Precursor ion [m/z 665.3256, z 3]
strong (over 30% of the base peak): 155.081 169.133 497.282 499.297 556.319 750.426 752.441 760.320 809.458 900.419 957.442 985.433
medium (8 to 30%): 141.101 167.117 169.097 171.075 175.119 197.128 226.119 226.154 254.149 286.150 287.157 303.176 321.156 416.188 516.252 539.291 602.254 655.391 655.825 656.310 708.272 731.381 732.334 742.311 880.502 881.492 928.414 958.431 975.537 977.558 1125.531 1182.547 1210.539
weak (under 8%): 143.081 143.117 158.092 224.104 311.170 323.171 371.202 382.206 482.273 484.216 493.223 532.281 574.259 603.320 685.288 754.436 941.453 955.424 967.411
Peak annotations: no ion series assigned
Sequence: no reliable match
Measured neutral mass: 1992.955 Da

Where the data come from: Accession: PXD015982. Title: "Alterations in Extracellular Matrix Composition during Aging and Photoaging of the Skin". The analysed material came from Homo sapiens. Cleavage enzyme: trypsin. Mass spectrometer used: LTQ Orbitrap Velos.